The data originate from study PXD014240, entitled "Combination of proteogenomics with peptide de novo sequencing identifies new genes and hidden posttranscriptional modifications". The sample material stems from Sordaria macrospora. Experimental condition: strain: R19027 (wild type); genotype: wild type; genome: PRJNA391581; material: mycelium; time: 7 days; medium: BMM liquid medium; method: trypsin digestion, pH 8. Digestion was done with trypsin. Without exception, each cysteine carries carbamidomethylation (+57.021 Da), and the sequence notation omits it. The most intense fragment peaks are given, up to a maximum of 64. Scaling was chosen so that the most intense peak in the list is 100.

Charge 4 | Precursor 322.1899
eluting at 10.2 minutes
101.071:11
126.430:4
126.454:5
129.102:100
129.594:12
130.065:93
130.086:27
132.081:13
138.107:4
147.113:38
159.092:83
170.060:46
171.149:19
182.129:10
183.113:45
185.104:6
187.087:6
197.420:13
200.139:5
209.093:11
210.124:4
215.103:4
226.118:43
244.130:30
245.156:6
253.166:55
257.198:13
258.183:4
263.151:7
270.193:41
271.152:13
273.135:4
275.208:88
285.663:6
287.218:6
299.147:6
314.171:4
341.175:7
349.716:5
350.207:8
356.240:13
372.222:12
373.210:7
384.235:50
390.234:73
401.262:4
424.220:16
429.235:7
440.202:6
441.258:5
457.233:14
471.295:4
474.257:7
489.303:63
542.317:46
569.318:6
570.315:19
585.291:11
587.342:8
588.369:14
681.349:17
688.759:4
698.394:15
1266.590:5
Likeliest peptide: LRNWQVVDKK
Assignment confidence: 99%
Elemental formula: C58H96N18O15; Theoretical neutral mass: 1284.7303 Da; Precursor mass error: +0.2 ppm; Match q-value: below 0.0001; Species: Sordaria macrospora; Neutral mass: 1284.730 Da; Order taken from the database: L1-R2
Peak assignments:
101.071:11 (immonium Q)
126.430:4 (unknown)
126.454:5 (unknown)
129.102:100 (y1-H2O)
129.594:12 (y2-NH3 2+)
130.065:93 (unknown)
130.086:27 (y1-NH3)
132.081:13 (unknown)
138.107:4 (y2 2+)
147.113:38 (y1)
159.092:83 (immonium W)
170.060:46 (unknown)
171.149:19 (unknown)
182.129:10 (unknown)
183.113:45 (unknown)
185.104:6 (unknown)
187.087:6 (unknown)
197.420:13 (unknown)
200.139:5 (unknown)
209.093:11 (unknown)
210.124:4 (unknown)
215.103:4 (int. VD)
226.118:43 (unknown)
244.130:30 (int. DK)
245.156:6 (y4 2+)
253.166:55 (b2-NH3)
257.198:13 (y2-H2O)
258.183:4 (y2-NH3)
263.151:7 (unknown)
270.193:41 (b2)
271.152:13 (int. RN)
273.135:4 (unknown)
275.208:88 (y2)
285.663:6 (b4 2+)
287.218:6 (unknown)
299.147:6 (unknown)
314.171:4 (int. VVD)
341.175:7 (b5-NH3 2+)
349.716:5 (y6-H2O 2+)
350.207:8 (y6-NH3 2+)
356.240:13 (a3)
372.222:12 (y3-H2O)
373.210:7 (y3-NH3)
384.235:50 (b3)
390.234:73 (y3)
401.262:4 (unknown)
424.220:16 (unknown)
429.235:7 (unknown)
440.202:6 (unknown)
441.258:5 (unknown)
457.233:14 (int. RNW)
471.295:4 (y4-H2O)
474.257:7 (unknown)
489.303:63 (y4)
542.317:46 (a4)
569.318:6 (unknown)
570.315:19 (b4)
585.291:11 (int. RNWQ)
587.342:8 (unknown)
588.369:14 (y5)
681.349:17 (b5-NH3)
688.759:4 (unknown)
698.394:15 (unknown)
1266.590:5 (unknown)